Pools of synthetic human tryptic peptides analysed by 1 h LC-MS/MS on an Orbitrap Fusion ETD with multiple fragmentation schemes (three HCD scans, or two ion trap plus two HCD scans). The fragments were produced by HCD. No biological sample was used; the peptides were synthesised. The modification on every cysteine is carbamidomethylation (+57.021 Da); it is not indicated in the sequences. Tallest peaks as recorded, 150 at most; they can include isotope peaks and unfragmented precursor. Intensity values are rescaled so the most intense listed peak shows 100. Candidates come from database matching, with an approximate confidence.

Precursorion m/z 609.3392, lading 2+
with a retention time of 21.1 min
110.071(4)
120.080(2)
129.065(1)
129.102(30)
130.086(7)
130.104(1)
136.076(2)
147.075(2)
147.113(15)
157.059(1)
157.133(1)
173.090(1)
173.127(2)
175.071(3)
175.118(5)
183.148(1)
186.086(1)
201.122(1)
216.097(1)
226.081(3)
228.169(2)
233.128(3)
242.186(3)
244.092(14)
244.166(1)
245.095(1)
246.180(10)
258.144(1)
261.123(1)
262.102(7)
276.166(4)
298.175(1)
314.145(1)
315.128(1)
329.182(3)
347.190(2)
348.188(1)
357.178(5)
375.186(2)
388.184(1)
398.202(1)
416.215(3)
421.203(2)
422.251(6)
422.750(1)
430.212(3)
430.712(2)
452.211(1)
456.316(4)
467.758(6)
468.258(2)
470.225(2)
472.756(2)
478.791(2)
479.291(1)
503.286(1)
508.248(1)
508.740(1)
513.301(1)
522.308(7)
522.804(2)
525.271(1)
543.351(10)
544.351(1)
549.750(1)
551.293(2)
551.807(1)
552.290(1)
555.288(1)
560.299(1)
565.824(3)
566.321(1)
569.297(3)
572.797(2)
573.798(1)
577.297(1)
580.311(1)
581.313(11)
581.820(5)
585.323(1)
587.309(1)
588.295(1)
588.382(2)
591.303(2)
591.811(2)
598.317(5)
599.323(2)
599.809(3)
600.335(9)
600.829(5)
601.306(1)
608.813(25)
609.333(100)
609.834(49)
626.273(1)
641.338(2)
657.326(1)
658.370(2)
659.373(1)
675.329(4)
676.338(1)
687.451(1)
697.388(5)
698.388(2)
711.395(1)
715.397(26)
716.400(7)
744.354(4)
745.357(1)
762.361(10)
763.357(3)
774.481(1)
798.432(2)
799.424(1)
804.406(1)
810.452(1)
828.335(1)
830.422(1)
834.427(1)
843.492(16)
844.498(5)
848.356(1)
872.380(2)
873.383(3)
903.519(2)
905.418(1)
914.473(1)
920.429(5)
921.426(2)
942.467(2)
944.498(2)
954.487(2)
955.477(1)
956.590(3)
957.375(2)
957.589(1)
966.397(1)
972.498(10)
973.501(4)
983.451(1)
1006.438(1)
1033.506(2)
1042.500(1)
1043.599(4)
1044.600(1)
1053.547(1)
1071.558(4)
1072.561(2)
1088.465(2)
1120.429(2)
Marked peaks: 147.113 is y1 +K, 246.180 is y2 +V, 456.316 is y4 +PL, 543.351 is y5 +S, 658.370 is y6 +D, 715.397 is y7 +G, 843.492 is y8 +K, 422.251 is y8^2+, 478.791 is y9^2+ +L, 1043.599 is y10 +S, 522.308 is y10^2+, 565.824 is y11^2+ +S, 175.071 is b2 +SS, 262.102 is b3 +S, 375.186 is b4 +L, 503.286 is b5 +K, 560.299 is b6 +G, 675.329 is b7 +D, 762.361 is b8 +S, 430.212 is b9^2+ +P, 972.498 is b10 +L, 1071.558 is b11 +V, 129.102 is y1-18, 130.086 is y1-17, 228.169 is y2-18, 697.388 is y7-18, 513.301 is y10-18^2+, 157.059 is b2-18, 244.092 is b3-18, 357.178 is b4-18, 744.354 is b8-18, 421.203 is b9-18^2+, 954.487 is b10-18, 955.477 is b10-17, 1053.547 is b11-18, 147.075 is a2, 347.190 is a4, 944.498 is a10, 600.335 is precursor-18^2+, 600.829 is precursor-17^2+, 173.127 is internal SL-28, 201.122 is internal SL, 242.186 is internal LK, 298.175 is internal SPL, 388.184 is internal KGDS, 130.104 is y1-18 isotope, 245.095 is b3-18 isotope, 422.750 is y8^2+ isotope, 430.712 is b9^2+ isotope, 479.291 is y9^2+ isotope, 522.804 is y10^2+ isotope, 544.351 is y5 isotope, 566.321 is y11^2+ isotope, 659.373 is y6 isotope, 676.338 is b7 isotope, 698.388 is y7-18 isotope, 716.400 is y7 isotope, 745.357 is b8-18 isotope, 763.357 is b8 isotope, 844.498 is y8 isotope, 973.501 is b10 isotope, 1044.600 is y10 isotope, 1072.561 is b11 isotope
Match: SSSLKGDSPLVK, high, 99%
PTMs: none | Monoisotopic mass: 1216.6663 Da | Explained intensity: 47% | Bond coverage: 11 of 11 | Precursor neutral mass: 1216.664 Da